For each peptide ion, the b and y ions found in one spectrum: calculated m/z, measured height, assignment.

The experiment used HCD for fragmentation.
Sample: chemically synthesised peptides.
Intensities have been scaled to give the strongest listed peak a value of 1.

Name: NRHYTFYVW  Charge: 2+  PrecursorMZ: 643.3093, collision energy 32
(205.097 0.778) y1,
(271.151 0.152) b2,
(304.166 0.263) y2,
(336.664 0.453) b5 2+,
(408.210 0.113) b3,
(410.198 0.859) b6 2+,
(491.730 0.315) b7 2+,
(571.274 0.161) b4,
(672.321 0.296) b5,
(819.390 1.000) b6,
(982.453 0.919) b7,
(1081.521 0.275) b8

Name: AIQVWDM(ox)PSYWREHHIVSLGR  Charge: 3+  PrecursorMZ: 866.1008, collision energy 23
(185.128 0.172) b2,
(313.187 0.644) b3,
(391.238 0.044) y7 2+,
(412.255 0.233) b4,
(459.767 0.021) y8 2+,
(531.325 0.038) y5,
(598.335 0.071) b5,
(602.339 0.042) y10 2+,
(644.409 0.059) y6,
(695.379 0.058) y11 2+,
(713.362 0.060) b6,
(776.910 0.026) y12 2+,
(820.426 0.030) y13 2+,
(868.953 0.440) y14 2+,
(908.417 0.067) b14 2+,
(942.470 0.338) y15 2+,
(976.947 0.037) b15 2+,
(999.984 0.543) y16 2+,
(1093.023 1.000) y17 2+,
(1142.558 0.618) y18 2+,
(1206.587 0.290) y19 2+,
(1207.545 0.182) b10

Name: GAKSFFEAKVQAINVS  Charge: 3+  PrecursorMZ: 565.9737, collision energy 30
(106.050 0.357) y1,
(129.066 0.028) b2,
(205.118 0.439) y2,
(257.161 0.079) b3,
(319.161 0.073) y3,
(344.193 0.099) b4,
(491.261 0.215) b5,
(597.319 0.313) b11 2+,
(603.330 0.043) y11 2+,
(632.838 1.000) b12 2+,
(638.330 0.294) b6,
(689.380 0.388) b13 2+,
(746.401 0.810) b14 2+,
(767.372 0.240) b7,
(795.936 0.053) b15 2+,
(838.409 0.237) b8,
(966.504 0.105) b9,
(1065.573 0.072) b10

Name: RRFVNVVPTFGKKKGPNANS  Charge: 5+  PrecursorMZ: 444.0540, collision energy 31
(106.050 0.154) y1,
(157.108 0.005) b2 2+,
(230.643 0.008) b3 2+,
(280.177 0.020) b4 2+,
(291.180 0.013) b7 3+,
(337.198 0.557) b5 2+,
(357.214 0.008) b9 3+,
(386.732 1.000) b6 2+,
(408.222 0.012) y8 2+,
(436.267 0.466) b7 2+,
(484.793 0.030) b8 2+,
(515.291 0.014) y15 3+,
(535.317 0.228) b9 2+,
(553.339 0.015) b14 3+,
(572.346 0.026) b15 3+,
(574.315 0.024) y11 2+,
(608.851 0.035) b10 2+,
(637.362 0.094) b11 2+,
(642.711 0.017) b17 3+,
(666.390 0.035) b18 3+,
(673.365 0.081) y13 2+,
(701.409 0.023) b12 2+,
(765.457 0.014) b13 2+,
(772.458 0.012) b6,
(871.526 0.009) b7

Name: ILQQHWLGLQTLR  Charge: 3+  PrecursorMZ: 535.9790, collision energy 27
(175.119 0.061) y1,
(227.175 0.285) b2,
(259.158 0.031) y4 2+,
(288.203 0.031) y2,
(315.700 0.026) y5 2+,
(355.234 0.032) b3,
(389.251 0.159) y3,
(403.719 0.067) b6 2+,
(460.261 0.029) b7 2+,
(488.772 0.022) b8 2+,
(493.793 0.023) y8 2+,
(517.309 0.323) y4,
(562.322 0.194) y9 2+,
(609.343 0.011) b10 2+,
(620.352 0.056) b5,
(626.352 0.079) y10 2+,
(630.393 0.087) y5,
(687.415 0.678) y6,
(690.381 0.646) y11 2+,
(746.923 1.000) y12 2+,
(800.499 0.239) y7,
(806.431 0.118) b6,
(919.515 0.021) b7,
(976.536 0.092) b8,
(986.578 0.155) y8,
(1089.620 0.027) b9,
(1123.637 0.071) y9

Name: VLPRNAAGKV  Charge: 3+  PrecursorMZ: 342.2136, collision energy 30
(118.086 0.142) y1,
(213.160 0.270) b2,
(246.181 0.172) y2,
(303.203 0.112) y3,
(358.214 0.066) y7 2+,
(374.240 0.051) y4,
(406.741 1.000) y8 2+,
(445.277 0.018) y5,
(454.277 0.023) b9 2+,
(463.283 0.078) y9 2+,
(559.320 0.017) y6,
(580.357 0.006) b5,
(715.421 0.027) y7,
(779.452 0.005) b8,
(812.474 0.014) y8

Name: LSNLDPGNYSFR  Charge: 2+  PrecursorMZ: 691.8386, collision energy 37
(175.119 0.097) y1,
(201.123 0.059) b2,
(315.166 0.086) b3,
(322.187 0.021) y2,
(409.219 0.027) y3,
(420.704 0.034) y7 2+,
(572.283 0.024) y4,
(686.326 0.019) y5,
(743.347 0.050) y6,
(840.400 1.000) y7,
(955.427 0.065) y8,
(1068.511 0.019) y9,
(1182.554 0.015) y10,
(1269.586 0.008) y11

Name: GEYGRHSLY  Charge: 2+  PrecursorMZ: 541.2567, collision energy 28
(182.081 0.389) y1,
(187.071 0.243) b2,
(295.165 0.236) y2,
(350.135 0.035) b3,
(350.662 0.132) b6 2+,
(366.693 0.038) y6 2+,
(382.197 0.040) y3,
(394.178 0.835) b7 2+,
(448.225 0.834) y7 2+,
(450.720 1.000) b8 2+,
(519.256 0.069) y4,
(563.257 0.116) b5,
(675.357 0.047) y5,
(700.316 0.286) b6,
(732.379 0.462) y6,
(787.348 0.373) b7,
(895.442 0.569) y7,
(900.432 0.175) b8

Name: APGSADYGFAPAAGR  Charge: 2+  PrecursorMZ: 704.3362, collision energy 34
(169.097 0.201) b2,
(175.119 0.075) y1,
(226.119 0.115) b3,
(232.140 0.068) y2,
(303.178 0.056) y3,
(313.151 0.242) b4,
(374.215 0.038) y4,
(384.188 0.056) b5,
(471.267 0.597) y5,
(499.215 0.118) b6,
(542.305 0.401) y6,
(662.278 0.020) b7,
(668.818 0.414) y14 2+,
(689.373 0.266) y7,
(719.299 0.007) b8,
(746.394 1.000) y8,
(866.368 0.054) b9,
(909.458 0.859) y9,
(937.405 0.023) b10,
(1024.485 0.574) y10,
(1095.522 0.315) y11,
(1105.495 0.009) b12,
(1182.554 0.205) y12,
(1239.575 0.526) y13,
(1336.628 0.032) y14

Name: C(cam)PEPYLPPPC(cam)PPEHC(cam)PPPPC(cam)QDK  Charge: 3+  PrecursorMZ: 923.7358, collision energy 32
(147.113 0.026) y1,
(258.091 0.341) b2,
(387.133 1.000) b3,
(469.724 0.029) y8 2+,
(484.186 0.048) b4,
(550.229 0.037) y4,
(618.268 0.025) y10 2+,
(731.316 0.026) y12 2+,
(744.334 0.427) y6,
(760.333 0.286) b6,
(779.842 0.321) y13 2+,
(841.387 0.328) y7,
(857.386 0.023) b7,
(908.384 0.190) y15 2+,
(916.384 0.034) b15 2+,
(938.440 0.808) y8,
(956.911 0.694) y16 2+,
(1005.437 0.896) y17 2+,
(1061.963 0.033) b18 2+,
(1061.979 0.033) y18 2+,
(1098.471 0.108) y9,
(1211.522 0.038) b10,
(1235.530 0.066) y10,
(1364.572 0.030) y11,
(1461.625 0.039) y12,
(1558.678 0.179) y13,
(1718.708 0.027) y14,
(1815.761 0.066) y15,
(1912.814 0.043) y16

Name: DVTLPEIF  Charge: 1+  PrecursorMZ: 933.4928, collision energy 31
(166.086 0.033) y1,
(215.103 0.109) b2,
(279.170 0.299) y2,
(316.150 0.446) b3,
(408.213 0.022) y3,
(429.234 0.094) b4,
(505.266 1.000) y4,
(618.350 0.023) y5,
(655.330 0.026) b6

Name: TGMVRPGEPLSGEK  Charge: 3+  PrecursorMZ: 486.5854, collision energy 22
(147.113 0.014) y1,
(159.076 0.240) b2,
(273.147 0.025) b5 2+,
(276.155 0.002) y2,
(290.117 0.072) b3,
(315.676 0.169) y6 2+,
(321.673 0.005) b6 2+,
(333.177 0.012) y3,
(350.184 0.003) b7 2+,
(380.198 0.018) y7 2+,
(389.185 0.017) b4,
(414.705 0.091) b8 2+,
(420.209 0.050) y4,
(457.235 0.026) y9 2+,
(463.232 0.022) b9 2+,
(519.774 0.006) b10 2+,
(533.293 0.020) y5,
(535.285 0.167) y10 2+,
(545.286 0.020) b5,
(563.290 0.007) b11 2+,
(584.820 0.733) y11 2+,
(630.346 0.129) y6,
(642.339 0.005) b6,
(650.340 1.000) y12 2+,
(656.322 0.002) b13 2+,
(678.851 0.992) y13 2+,
(699.361 0.005) b7,
(759.388 0.017) y7,
(816.410 0.005) y8,
(828.403 0.071) b8,
(913.463 0.023) y9,
(1038.540 0.002) b10